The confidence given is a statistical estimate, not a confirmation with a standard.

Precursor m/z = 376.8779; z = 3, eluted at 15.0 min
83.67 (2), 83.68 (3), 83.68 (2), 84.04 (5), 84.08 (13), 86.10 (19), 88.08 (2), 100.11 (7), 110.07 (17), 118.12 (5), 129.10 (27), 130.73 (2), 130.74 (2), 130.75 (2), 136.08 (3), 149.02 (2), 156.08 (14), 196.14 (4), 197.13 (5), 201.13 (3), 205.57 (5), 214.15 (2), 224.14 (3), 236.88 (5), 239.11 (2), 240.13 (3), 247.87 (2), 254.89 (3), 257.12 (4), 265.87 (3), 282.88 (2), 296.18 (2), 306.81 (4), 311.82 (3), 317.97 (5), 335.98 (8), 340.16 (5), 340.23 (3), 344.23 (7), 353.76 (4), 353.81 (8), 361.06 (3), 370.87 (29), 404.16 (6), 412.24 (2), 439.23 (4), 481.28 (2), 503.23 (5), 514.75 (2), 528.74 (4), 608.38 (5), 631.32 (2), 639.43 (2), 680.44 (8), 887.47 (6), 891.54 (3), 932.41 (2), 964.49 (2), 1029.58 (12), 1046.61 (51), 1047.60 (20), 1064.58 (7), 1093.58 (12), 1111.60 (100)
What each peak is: y1 +H (156.08) | y2 +T (257.12) | y3 +M(ox) (404.16) | y4 +V (503.23) | y5 +K (631.32) | y7 +KQ (887.47) | y2-18 (239.11) | y3-64 (340.16) | y4-64 (439.23) | b2-18 (224.14) | b4-17 (481.28) | b5-18 (608.38) | a2 (214.15) | prec-18^3+ (370.87) | imm Q-17 (84.04) | imm K-17 (84.08) | imm L/I (86.10) | imm H (110.07)
Plausible peptides:
- QLKQKVM(ox)TH: firm, 99%
Modifications: oxidation on M7; Elemental formula: C48H85N15O14S; Calculated monoisotopic mass: 1127.6121 Da; Error: -0.2 ppm; Matched intensity: 28%; Protein: Transcription factor JunB (JUNB, P17275); Measured neutral mass: 1127.612 Da

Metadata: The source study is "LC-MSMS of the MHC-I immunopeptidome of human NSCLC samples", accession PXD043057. The sample was taken from Homo sapiens. Measurement was carried out with no protease digestion. Instrument: orbitrap.